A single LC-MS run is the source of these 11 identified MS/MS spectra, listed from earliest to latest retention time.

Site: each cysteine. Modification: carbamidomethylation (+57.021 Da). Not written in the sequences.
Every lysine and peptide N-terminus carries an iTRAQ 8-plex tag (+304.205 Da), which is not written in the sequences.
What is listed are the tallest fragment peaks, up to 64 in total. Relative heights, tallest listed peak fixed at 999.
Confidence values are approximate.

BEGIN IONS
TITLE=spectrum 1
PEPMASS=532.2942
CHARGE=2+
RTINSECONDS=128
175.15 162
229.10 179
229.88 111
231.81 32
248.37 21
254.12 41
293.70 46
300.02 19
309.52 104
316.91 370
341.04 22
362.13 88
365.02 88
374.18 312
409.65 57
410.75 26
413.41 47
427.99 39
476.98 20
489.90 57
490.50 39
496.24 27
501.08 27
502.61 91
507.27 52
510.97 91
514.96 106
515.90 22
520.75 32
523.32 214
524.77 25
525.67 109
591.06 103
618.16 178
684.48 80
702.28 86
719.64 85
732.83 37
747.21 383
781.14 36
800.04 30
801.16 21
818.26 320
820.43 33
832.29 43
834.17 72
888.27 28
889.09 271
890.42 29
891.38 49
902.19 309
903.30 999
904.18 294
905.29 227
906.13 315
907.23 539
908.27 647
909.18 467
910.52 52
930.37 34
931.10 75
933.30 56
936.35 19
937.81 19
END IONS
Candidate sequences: {"GQQEAAR": 0.95}
Peaks accounted for: 175.15 [y1] | 229.10 [y2-NH3] | 300.02 [y3-NH3] | 316.91 [y3] | 362.13 [b1] | 427.99 [y4-H2O] | 523.32 [p-H2O++] | 618.16 [b3] | 702.28 [y6] | 747.21 [b4] | 818.26 [b5] | 889.09 [b6]

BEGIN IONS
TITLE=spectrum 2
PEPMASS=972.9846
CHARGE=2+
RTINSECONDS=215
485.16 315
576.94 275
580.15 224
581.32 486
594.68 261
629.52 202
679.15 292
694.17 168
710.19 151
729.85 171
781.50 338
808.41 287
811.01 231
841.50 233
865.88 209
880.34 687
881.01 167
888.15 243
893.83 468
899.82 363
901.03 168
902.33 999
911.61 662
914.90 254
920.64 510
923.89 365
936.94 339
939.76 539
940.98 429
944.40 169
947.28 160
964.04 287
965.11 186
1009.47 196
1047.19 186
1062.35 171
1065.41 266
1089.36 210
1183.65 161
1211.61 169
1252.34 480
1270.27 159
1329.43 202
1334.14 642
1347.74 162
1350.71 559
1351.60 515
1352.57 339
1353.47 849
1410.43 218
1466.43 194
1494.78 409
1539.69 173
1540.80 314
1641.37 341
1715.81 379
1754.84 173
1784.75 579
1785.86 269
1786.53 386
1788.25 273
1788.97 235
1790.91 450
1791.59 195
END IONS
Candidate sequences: {"TEGSEQEGENEK": 0.99}
Peaks accounted for: 580.15 [y2] | 679.15 [b4] | 694.17 [y3] | 808.41 [b5] | 880.34 [y5] | 964.04 [p-H2O++] | 1009.47 [y6] | 1065.41 [b7] | 1347.74 [b10-H2O] | 1353.47 [y9] | 1410.43 [y10] | 1494.78 [b11] | 1539.69 [y11]

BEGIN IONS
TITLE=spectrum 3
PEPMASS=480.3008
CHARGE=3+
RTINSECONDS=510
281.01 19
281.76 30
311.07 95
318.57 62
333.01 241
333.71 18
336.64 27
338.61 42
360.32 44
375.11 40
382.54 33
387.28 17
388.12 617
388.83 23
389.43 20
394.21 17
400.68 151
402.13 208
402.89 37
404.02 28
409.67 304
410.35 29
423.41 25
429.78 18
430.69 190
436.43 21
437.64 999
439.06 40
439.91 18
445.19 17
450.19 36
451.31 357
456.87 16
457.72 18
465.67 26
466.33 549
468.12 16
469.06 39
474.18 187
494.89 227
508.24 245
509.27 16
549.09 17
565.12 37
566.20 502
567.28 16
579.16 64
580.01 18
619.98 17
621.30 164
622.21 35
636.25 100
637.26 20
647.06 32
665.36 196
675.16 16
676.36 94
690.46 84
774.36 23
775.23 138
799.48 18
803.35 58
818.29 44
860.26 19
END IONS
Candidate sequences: {"VASQLGQK": 0.90}
Peaks accounted for: 375.11 [y4++] | 402.13 [b5++] | 430.69 [b6++] | 439.06 [y5++] | 451.31 [y1] | 494.89 [b7++] | 579.16 [y2] | 580.01 [y2 iso1] | 636.25 [y3] | 637.26 [y3 iso1] | 690.46 [b4] | 803.35 [b5]

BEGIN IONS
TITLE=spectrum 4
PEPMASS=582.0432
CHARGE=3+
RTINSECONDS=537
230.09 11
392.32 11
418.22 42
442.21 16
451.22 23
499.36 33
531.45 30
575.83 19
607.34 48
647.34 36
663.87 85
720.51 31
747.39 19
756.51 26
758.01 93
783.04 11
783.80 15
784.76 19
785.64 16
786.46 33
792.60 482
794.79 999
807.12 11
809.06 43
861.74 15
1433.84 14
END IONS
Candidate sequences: {"LISENKK": 0.90}
Peaks accounted for: 418.22 [b1] | 451.22 [y1] | 499.36 [y3++] | 531.45 [b2] | 607.34 [y5++] | 647.34 [b6++] | 663.87 [y6++] | 747.39 [b4]

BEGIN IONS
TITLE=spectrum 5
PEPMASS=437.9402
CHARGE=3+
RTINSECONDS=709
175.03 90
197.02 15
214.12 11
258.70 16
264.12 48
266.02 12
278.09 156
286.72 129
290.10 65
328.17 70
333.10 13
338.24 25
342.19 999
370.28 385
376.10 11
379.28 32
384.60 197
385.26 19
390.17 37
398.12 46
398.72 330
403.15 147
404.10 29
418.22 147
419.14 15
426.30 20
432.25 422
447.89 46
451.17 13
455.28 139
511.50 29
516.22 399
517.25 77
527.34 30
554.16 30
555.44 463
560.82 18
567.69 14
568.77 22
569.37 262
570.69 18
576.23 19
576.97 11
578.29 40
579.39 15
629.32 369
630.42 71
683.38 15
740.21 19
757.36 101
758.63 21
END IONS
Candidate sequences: {"IHQILLDR": 0.99}
Peaks accounted for: 175.03 [y1] | 278.09 [b2++] | 290.10 [y2] | 342.19 [b3++] | 370.28 [y6-H2O++] | 379.28 [y6++] | 398.72 [b4++] | 403.15 [y3] | 404.10 [y3 iso1] | 418.22 [b1] | 419.14 [b1 iso1] | 432.25 [p-H2O+++] | 447.89 [y7++] | 455.28 [b5++] | 516.22 [y4] | 517.25 [y4 iso1] | 527.34 [a2] | 555.44 [b2] | 569.37 [b7++] | 629.32 [y5] | 630.42 [y5 iso1] | 757.36 [y6]

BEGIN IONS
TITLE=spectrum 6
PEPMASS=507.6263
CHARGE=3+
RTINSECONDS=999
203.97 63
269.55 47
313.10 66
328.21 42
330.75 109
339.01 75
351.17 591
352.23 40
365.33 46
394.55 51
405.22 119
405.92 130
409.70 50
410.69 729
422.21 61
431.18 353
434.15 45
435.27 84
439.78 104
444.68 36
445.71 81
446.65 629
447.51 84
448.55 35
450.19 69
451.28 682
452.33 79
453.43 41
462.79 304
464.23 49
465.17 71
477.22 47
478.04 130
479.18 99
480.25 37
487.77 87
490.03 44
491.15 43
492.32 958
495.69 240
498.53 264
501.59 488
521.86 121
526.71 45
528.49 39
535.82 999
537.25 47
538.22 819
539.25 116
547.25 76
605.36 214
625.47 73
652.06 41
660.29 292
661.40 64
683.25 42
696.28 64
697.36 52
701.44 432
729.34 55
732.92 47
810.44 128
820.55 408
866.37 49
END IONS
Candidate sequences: {"EILCYSK": 0.99}
Peaks accounted for: 330.75 [b3++] | 351.17 [y3++] | 410.69 [b4++] | 431.18 [y4++] | 434.15 [b1] | 451.28 [y1] | 452.33 [y1 iso1] | 487.77 [y5++] | 492.32 [b5++] | 501.59 [p-H2O+++] | 535.82 [b6++] | 538.22 [y2] | 539.25 [y2 iso1] | 547.25 [b2] | 660.29 [b3] | 661.40 [b3 iso1] | 701.44 [y3] | 820.55 [b4]

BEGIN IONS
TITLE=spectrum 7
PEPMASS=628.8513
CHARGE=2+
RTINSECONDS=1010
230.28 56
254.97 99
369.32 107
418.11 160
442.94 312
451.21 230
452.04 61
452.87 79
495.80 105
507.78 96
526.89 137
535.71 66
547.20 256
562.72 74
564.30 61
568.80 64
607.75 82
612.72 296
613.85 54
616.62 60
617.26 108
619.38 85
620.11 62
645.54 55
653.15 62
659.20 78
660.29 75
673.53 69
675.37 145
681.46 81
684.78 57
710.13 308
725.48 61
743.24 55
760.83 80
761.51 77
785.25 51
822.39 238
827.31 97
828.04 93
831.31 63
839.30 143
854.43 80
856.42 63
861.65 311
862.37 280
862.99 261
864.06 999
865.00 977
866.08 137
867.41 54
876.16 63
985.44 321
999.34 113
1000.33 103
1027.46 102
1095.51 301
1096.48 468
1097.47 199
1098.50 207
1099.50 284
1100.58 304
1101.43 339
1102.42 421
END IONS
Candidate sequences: {"LEQFYPR": 0.90}
Peaks accounted for: 254.97 [y2-NH3] | 418.11 [b1 or y3-NH3] | 547.20 [b2] | 675.37 [b3] | 710.13 [y5] | 822.39 [b4] | 839.30 [y6] | 985.44 [b5]

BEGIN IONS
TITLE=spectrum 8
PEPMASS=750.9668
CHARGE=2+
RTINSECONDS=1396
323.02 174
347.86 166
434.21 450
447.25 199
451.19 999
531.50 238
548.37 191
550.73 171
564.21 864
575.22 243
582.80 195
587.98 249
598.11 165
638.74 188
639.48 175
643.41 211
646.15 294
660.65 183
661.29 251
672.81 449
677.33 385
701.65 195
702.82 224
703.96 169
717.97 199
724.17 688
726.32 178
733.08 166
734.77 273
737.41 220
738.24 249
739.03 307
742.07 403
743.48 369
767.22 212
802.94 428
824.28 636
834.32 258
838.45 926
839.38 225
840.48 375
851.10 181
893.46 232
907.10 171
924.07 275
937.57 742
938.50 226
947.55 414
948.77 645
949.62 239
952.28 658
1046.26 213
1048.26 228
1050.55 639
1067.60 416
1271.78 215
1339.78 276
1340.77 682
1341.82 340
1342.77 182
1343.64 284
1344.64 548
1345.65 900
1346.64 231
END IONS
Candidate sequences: {"ENLYIIK": 0.90, "ENIYLLK": 0.10}
These differ only by I and L, which have the same mass.
Peaks accounted for for the first candidate: 434.21 [b1] | 451.19 [y1] | 548.37 [b2] | 564.21 [y2] | 643.41 [b3-H2O] | 661.29 [b3] | 677.33 [y3] | 742.07 [p-H2O++] | 824.28 [b4] | 840.48 [y4] | 937.57 [b5] | 938.50 [b5 iso1] | 1050.55 [b6] | 1067.60 [y6]

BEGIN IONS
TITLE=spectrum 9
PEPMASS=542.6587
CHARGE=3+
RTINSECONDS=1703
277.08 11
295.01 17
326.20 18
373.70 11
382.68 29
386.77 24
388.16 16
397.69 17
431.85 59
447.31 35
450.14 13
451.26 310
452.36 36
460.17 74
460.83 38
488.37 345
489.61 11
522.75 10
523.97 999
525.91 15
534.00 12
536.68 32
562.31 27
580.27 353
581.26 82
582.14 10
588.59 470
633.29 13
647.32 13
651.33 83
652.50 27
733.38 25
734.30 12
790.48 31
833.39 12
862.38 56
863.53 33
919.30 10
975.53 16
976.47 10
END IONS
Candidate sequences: {"DSLIELAEK": 0.99}
Peaks accounted for: 382.68 [y4++] | 431.85 [b5++] | 447.31 [y5++] | 451.26 [y1] | 452.36 [y1 iso1] | 488.37 [b6++] | 523.97 [b7++] | 536.68 [p-H2O+++] | 562.31 [y2-H2O] | 580.27 [y2] | 581.26 [y2 iso1] | 588.59 [b8++] | 651.33 [y3] | 652.50 [y3 iso1] | 733.38 [b4] | 734.30 [b4 iso1] | 862.38 [b5] | 863.53 [b5 iso1] | 975.53 [b6] | 976.47 [b6 iso1]

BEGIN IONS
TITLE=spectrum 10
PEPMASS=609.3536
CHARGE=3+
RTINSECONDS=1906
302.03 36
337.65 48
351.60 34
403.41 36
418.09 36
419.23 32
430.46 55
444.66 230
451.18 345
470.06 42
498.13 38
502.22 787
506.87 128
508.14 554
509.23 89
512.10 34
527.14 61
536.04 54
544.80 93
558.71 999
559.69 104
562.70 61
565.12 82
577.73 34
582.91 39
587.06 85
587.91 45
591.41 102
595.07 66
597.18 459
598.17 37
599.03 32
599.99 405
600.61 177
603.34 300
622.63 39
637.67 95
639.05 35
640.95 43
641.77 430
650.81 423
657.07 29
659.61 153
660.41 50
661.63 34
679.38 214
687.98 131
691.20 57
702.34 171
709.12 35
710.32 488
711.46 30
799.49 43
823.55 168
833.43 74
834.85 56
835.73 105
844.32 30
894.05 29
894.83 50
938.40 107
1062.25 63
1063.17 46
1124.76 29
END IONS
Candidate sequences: {"IFHWDLTTGK": 0.99}
Peaks accounted for: 351.60 [b3++] | 418.09 [b1] | 444.66 [b4++] | 451.18 [y1] | 502.22 [b5++] | 508.14 [y2] | 509.23 [y2 iso1] | 558.71 [b6++] | 562.70 [y7++] | 565.12 [b2] | 603.34 [p-H2O+++] | 650.81 [b8-H2O++] | 659.61 [b8++] | 679.38 [b9-H2O++] | 702.34 [b3] | 710.32 [y4] | 711.46 [y4 iso1] | 823.55 [y5] | 938.40 [y6]

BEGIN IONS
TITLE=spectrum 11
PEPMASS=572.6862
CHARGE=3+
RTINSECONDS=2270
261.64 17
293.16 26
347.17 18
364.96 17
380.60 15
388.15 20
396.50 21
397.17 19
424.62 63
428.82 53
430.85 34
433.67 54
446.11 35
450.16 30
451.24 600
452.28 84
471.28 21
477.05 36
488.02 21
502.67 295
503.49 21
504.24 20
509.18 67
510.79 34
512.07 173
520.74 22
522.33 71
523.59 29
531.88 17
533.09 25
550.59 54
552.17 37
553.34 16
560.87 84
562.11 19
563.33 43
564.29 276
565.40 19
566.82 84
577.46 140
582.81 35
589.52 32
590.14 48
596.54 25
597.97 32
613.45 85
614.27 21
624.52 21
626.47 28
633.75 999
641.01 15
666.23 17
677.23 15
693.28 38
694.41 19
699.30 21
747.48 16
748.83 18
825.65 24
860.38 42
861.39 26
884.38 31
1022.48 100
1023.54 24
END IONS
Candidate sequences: {"IIDTIYELK": 0.98}
Peaks accounted for: 428.82 [y4++] | 430.85 [b5++] | 451.24 [y1] | 452.28 [y1 iso1] | 512.07 [b6++] | 564.29 [y2] | 565.40 [y2 iso1] | 566.82 [p-H2O+++] | 633.75 [b8++] | 693.28 [y3] | 694.41 [y3 iso1] | 860.38 [b5] | 861.39 [b5 iso1]

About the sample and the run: The sample under study is from Saccharomyces cerevisiae. The proteins were cleaved with trypsin. The data were collected using CID fragmentation. Low-resolution MS/MS; allow 0.5 m/z on fragment masses.